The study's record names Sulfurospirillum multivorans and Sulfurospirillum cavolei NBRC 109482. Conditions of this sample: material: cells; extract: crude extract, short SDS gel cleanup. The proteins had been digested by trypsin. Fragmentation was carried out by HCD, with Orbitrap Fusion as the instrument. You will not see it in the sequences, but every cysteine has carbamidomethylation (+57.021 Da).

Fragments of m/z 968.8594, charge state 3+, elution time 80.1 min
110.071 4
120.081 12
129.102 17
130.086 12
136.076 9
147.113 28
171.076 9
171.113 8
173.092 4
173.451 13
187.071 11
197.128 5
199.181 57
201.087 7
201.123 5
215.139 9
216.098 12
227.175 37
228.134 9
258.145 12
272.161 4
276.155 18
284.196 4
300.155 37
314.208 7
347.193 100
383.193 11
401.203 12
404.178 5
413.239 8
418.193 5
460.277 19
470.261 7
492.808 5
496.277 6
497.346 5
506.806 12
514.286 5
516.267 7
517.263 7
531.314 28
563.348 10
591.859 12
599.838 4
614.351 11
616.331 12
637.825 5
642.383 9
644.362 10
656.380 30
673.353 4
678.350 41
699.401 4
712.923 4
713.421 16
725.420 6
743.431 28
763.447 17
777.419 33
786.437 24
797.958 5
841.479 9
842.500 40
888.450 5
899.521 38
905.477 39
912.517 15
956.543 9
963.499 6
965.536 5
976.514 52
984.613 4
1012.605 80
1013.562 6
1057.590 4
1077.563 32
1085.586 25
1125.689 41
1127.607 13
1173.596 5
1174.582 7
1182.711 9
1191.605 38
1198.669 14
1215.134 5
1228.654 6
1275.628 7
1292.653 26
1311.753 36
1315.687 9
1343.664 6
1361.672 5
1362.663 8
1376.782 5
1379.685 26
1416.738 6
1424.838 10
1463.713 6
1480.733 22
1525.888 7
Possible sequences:
1. LISSDKVVGIIGELTSTNTAQVM[+15.9949]AIAEK 99%
Modifications: oxidation on M23 | Molecular formula: C125H218N32O44S | Monoisotopic mass: 2903.5525 Da | Backbone bonds with an ion: 25 of 27 | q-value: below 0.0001 | From protein: Amino acid ABC transporter, amino acid-binding protein LivJ/LivK-like (SMUL_0639, A0AA86AKH8) | Measured neutral mass: 2903.556 Da
Annotation:
- y1-H2O, 129.102
- y1-NH3, 130.086
- y1, 147.113
- internal GI, 171.113
- internal TA, 173.092
- internal GE, 187.071
- internal LT-H2O, 197.128
- a2, 199.181
- internal AE, 201.087
- internal IS, 201.123
- internal LT, 215.139
- internal TN, 216.098
- b2, 227.175
- internal QV, 228.134
- y2-H2O, 258.145
- y2, 276.155
- internal GII, 284.196
- internal IGE, 300.155
- b3, 314.208
- y3, 347.193
- internal GELT, 401.203
- internal TSTN, 404.178
- b8-NH3²⁺, 413.239
- internal SSDK, 418.193
- y4, 460.277
- b10²⁺, 506.806
- y5-NH3, 514.286
- b5, 516.267
- y5, 531.314
- b11²⁺, 563.348
- b12²⁺, 591.859
- y6-CH4SO, 614.351
- y12-H2O²⁺, 637.825
- b6, 644.362
- b13²⁺, 656.380
- y6, 678.350
- b14²⁺, 712.923
- y7-CH4SO, 713.421
- b7-H2O, 725.420
- b7, 743.431
- b15²⁺, 763.447
- y7, 777.419
- b16-H2O²⁺, 797.958
- y8-CH4SO, 841.479
- b8, 842.500
- y8-NH3, 888.450
- b9, 899.521
- y8, 905.477
- y9-CH4SO, 912.517
- y9, 976.514
- a10, 984.613
- b10, 1012.605
- y10-CH4SO, 1013.562
- y10, 1077.563
- b11, 1125.689
- y11-CH4SO, 1127.607
- y11-H2O, 1173.596
- y11-NH3, 1174.582
- b12, 1182.711
- y11, 1191.605
- y12-CH4SO, 1228.654
- y12-NH3, 1275.628
- y12, 1292.653
- b13, 1311.753
- y13-CH4SO, 1315.687
- y13-H2O, 1361.672
- y13-NH3, 1362.663
- y13, 1379.685
- y14-CH4SO, 1416.738
- b14, 1424.838
- y14-NH3, 1463.713
- y14, 1480.733
- b15, 1525.888